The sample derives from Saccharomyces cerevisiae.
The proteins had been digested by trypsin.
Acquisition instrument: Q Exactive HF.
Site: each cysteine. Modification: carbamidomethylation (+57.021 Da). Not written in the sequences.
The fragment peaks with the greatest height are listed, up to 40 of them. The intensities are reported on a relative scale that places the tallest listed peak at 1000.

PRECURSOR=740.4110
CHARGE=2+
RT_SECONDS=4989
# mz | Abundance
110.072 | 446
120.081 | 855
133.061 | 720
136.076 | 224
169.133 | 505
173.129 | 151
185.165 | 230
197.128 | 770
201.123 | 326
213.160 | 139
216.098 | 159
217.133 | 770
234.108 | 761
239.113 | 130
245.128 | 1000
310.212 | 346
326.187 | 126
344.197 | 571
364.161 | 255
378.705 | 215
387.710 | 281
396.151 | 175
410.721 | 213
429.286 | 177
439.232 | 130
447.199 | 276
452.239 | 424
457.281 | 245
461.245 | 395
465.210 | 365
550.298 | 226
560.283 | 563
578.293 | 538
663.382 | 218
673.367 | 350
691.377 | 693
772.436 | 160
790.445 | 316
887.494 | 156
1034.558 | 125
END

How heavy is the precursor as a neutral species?
1478.807 Da, from (m/z − 1.00728) × 2.

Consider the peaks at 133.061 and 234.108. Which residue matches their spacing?
Between the peaks lies a gap of 101.047, matching threonine (T), for which the residue mass is 101.048.

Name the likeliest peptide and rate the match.
- FPVIPEHTLLVTN, probability 0.99

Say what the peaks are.
- 110.072: immonium H
- 120.081: immonium F
- 133.061: y1
- 169.133: int. PV-CO
- 173.129: int. VT-CO
- 185.165: int. VI-CO
- 197.128: int. PV
- 201.123: int. VT
- 213.160: int. VI
- 216.098: y2-H2O
- 217.133: a2
- 234.108: y2
- 239.113: int. HT
- 245.128: b2
- 310.212: int. PVI
- 326.187: b3-H2O
- 344.197: b3
- 364.161: int. PEH
- 410.721: b7 2+
- 429.286: a4
- 452.239: b8-H2O 2+
- 457.281: b4
- 461.245: b8 2+
- 465.210: int. PEHT
- 578.293: int. PEHTL
- 673.367: int. PVIPEH
- 691.377: int. PEHTLL
- 1034.558: b9

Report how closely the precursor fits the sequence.
The error is -4.0 ppm, given a calculated m/z of 740.4139.

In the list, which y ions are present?
y1 and y2.

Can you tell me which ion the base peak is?
What appears at m/z 245.128 is b2, namely the first 2 residues (FP), charge 1+.